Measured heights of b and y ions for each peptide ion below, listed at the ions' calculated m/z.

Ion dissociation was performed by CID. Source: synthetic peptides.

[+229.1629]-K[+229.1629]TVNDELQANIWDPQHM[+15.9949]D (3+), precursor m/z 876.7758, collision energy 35
394.276 1 b3++
418.139 6 y3
451.297 2 b4++
508.811 18 b5++
573.332 8 b6++
587.428 1 b1
629.874 9 b7++
643.250 31 y5
693.903 22 b8++
729.422 14 b9++
758.277 7 y6
786.443 34 b10++
787.544 5 b3
842.985 40 b11++
936.025 10 b12++
944.357 9 y7
993.538 100 b13++
1016.614 4 b5
1057.441 2 y8
1106.094 8 b15++
1145.657 2 b6
1171.484 4 y9
1174.624 2 b16++
1242.521 4 y10
1258.741 2 b7
1386.799 2 b8
1612.706 1 y13

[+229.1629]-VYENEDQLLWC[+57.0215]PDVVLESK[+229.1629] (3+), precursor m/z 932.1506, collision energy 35
329.239 6 b1
376.276 55 y1
402.755 3 y5++
452.289 1 y6++
463.308 44 y2
492.302 4 b2
558.329 35 y8++
592.350 39 y3
621.345 6 b3
638.344 63 y9++
705.434 55 y4
731.384 58 y10++
735.387 11 b4
787.926 23 y11++
804.503 54 y5
844.468 15 y12++
864.430 13 b5
903.571 8 y6
966.011 3 y14++
979.457 8 b6
1018.598 7 y7
1030.532 7 y15++
1087.554 4 y16++
1107.516 20 b7
1115.651 100 y8
1152.075 4 y17++
1220.600 34 b8
1233.607 3 y18++
1275.682 79 y9
1333.684 75 b9
1461.761 21 y10
1519.763 79 b10
1574.845 4 y11
1679.794 35 b11
1687.929 3 y12
1990.942 3 b14

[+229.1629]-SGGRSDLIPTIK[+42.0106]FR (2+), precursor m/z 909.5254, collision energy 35
317.202 2 b1
374.224 1 b2
431.245 2 b3
492.293 5 y3
508.290 2 b8++
556.817 2 b9++
587.346 8 b4
605.377 5 y4
607.341 5 b10++
616.356 1 y10++
663.883 3 b11++
674.378 5 b5
694.406 1 y11++
706.425 2 y5
722.917 2 y12++
748.935 14 b12++
751.428 5 y13++
789.405 100 b6
803.477 32 y6
822.470 13 b13++
902.489 7 b7
916.561 6 y7
1015.573 26 b8
1029.646 94 y8
1144.672 9 y9
1213.674 5 b10
1231.704 12 y10
1326.758 6 b11
1444.827 1 y12
1496.863 3 b12
1643.932 12 b13

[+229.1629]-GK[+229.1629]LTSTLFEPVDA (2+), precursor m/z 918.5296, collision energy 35
401.203 9 y4
523.834 7 b6++
530.246 1 y5
580.376 13 b7++
644.450 2 b2
653.910 17 b8++
718.432 100 b9++
757.534 2 b3
766.958 14 b10++
816.492 20 b11++
858.581 2 b4
874.006 35 b12++
945.613 2 b5
1046.661 4 b6
1159.745 8 b7
1306.813 11 b8
1435.856 29 b9

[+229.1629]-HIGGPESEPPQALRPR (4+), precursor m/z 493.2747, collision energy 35
175.119 2 y1
240.660 2 b2++
247.489 2 y6+++
269.171 4 b3++
272.172 2 y2
279.840 1 y7+++
297.682 11 b4++
306.701 1 y5++
312.191 4 y8+++
346.208 4 b5++
355.205 3 y9+++
367.229 23 b1
370.730 3 y6++
384.216 4 y10+++
410.729 44 b6++
419.256 6 y7++
427.230 3 y11+++
428.273 6 y3
454.245 30 b7++
459.581 65 y12+++
467.783 100 y8++
478.588 21 y13+++
480.313 13 b2
518.767 22 b8++
532.304 19 y9++
535.290 10 y15+++
537.335 16 b3
541.357 9 y4
566.976 6 b14+++
567.293 4 b9++
575.820 48 y10++
594.356 32 b4
599.327 4 b15+++
612.394 4 y5
615.819 6 b10++
640.341 17 y11++
679.849 1 b11++
688.868 12 y12++
691.409 7 b5
715.367 1 b12++
717.378 8 y13++
740.453 1 y6
745.889 9 y14++
820.451 2 b6

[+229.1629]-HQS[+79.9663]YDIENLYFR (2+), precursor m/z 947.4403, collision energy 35
322.187 4 y2
367.229 21 b1
477.756 4 y7++
485.251 14 y3
495.288 27 b2
527.234 4 b6++
591.755 3 b7++
598.335 12 y4
648.777 9 b8++
662.286 3 b3
700.300 3 y10++
705.319 9 b9++
712.378 68 y5
764.329 3 y11++
786.850 5 b10++
825.349 20 b4
841.420 36 y6
860.385 23 b11++
954.504 100 y7
1053.460 17 b6
1069.531 27 y8
1182.503 19 b7
1232.595 66 y9
1296.546 6 b8
1399.593 11 y10
1409.630 8 b9
1572.693 6 b10
1719.762 6 b11

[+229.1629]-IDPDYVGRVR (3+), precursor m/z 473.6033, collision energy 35
175.119 3 y1
343.254 1 b1
375.224 100 y6++
432.738 1 y7++
458.281 69 b2
481.264 90 y8++
487.310 3 y4
573.311 2 b8++
586.378 2 y5
622.845 6 b9++
670.361 22 b4
833.424 2 b5

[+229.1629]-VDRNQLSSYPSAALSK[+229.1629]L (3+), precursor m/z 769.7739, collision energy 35
300.687 4 b3++
329.239 7 b1
345.242 2 y4++
357.708 4 b4++
421.738 2 b5++
444.266 19 b2
478.280 9 b6++
489.360 24 y2
508.321 13 y8++
521.796 13 b7++
565.312 48 b8++
576.392 72 y3
589.853 11 y9++
600.367 6 b3
633.369 67 y10++
646.843 76 b9++
676.885 6 y11++
689.476 61 y4
695.370 35 b10++
714.410 17 b4
733.427 15 y12++
738.886 76 b11++
774.404 20 b12++
797.456 6 y13++
809.923 94 b13++
831.550 26 y6
842.468 6 b5
854.478 6 y14++
866.465 50 b14++
909.981 15 b15++
918.582 26 y7
932.528 31 y15++
955.552 26 b6
990.042 15 y16++
1015.635 100 y8
1042.584 6 b7
1088.610 2 b16++
1129.616 9 b8
1178.698 6 y9
1265.730 11 y10
1292.680 26 b9
1352.762 4 y11

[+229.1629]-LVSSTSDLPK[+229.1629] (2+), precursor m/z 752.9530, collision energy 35
343.254 11 b1
376.276 44 y1
442.323 12 b2
473.328 100 y2
529.355 6 b3
586.413 61 y3
616.387 4 b4
701.440 4 y4
717.434 5 b5
788.472 6 y5
804.466 8 b6
889.519 3 y6
919.493 73 b7
976.551 6 y7
1032.578 39 b8
1063.583 15 y8
1129.630 3 b9
1162.652 10 y9